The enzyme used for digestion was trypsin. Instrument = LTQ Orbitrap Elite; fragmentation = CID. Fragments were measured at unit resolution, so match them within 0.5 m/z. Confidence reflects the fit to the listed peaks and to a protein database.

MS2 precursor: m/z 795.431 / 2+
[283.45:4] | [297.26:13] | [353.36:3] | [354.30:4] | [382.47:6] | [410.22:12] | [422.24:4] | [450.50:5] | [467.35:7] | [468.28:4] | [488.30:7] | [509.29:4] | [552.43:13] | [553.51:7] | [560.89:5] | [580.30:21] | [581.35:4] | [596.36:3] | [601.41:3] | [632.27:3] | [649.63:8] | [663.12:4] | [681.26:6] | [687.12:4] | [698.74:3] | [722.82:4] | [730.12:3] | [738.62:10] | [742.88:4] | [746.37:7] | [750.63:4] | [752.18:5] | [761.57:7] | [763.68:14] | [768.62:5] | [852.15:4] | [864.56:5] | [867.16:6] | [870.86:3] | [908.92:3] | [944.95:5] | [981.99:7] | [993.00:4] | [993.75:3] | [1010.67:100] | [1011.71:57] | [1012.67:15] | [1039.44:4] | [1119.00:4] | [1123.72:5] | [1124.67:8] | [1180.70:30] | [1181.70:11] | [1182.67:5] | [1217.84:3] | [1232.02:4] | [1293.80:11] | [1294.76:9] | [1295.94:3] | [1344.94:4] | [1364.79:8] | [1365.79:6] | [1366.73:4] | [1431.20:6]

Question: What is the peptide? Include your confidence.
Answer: PQALGIPDYFEIVK - 0.99

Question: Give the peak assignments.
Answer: 297.26 is b3, 410.22 is b4, 467.35 is b5, 488.30 is y4, 552.43 is a6, 580.30 is b6, 581.35 is b6 13C, 1010.67 is y8, 1011.71 is y8 13C, 1123.72 is y9, 1180.70 is y10, 1181.70 is y10 13C, 1293.80 is y11, 1294.76 is y11 13C, 1364.79 is y12, 1365.79 is y12 13C

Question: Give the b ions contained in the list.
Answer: b3, b4, b5 and b6.